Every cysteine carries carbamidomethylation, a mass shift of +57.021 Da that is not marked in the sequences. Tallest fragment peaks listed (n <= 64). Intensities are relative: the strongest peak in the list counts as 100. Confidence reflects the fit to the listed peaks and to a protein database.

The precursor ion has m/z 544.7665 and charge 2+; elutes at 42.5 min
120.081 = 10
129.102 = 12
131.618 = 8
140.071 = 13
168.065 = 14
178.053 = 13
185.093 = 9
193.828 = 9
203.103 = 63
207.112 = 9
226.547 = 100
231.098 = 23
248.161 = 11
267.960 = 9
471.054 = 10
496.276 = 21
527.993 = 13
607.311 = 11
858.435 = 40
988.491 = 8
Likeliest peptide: TESFQFTTK (favoured)
Observed mass: 1087.518 Da
What each peak is:
120.081 = 10 (imm. F)
129.102 = 12 (y1-18)
131.618 = 8 (?)
140.071 = 13 (?)
168.065 = 14 (?)
178.053 = 13 (?)
185.093 = 9 (?)
193.828 = 9 (?)
203.103 = 63 (a2)
207.112 = 9 (?)
226.547 = 100 (?)
231.098 = 23 (b2)
248.161 = 11 (y2)
267.960 = 9 (?)
471.054 = 10 (?)
496.276 = 21 (y4)
527.993 = 13 (?)
607.311 = 11 (y5-17)
858.435 = 40 (y7)
988.491 = 8 (?)

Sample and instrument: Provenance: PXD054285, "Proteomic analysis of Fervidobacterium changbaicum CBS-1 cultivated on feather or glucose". Sample: Fervidobacterium changbaicum. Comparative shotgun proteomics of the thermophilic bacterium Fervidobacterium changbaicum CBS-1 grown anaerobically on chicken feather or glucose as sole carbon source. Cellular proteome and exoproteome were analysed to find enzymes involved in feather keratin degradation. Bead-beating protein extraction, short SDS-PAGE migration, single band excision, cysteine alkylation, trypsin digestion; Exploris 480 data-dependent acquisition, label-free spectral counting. The proteins underwent trypsin digestion. Data acquired on Orbitrap Exploris 480.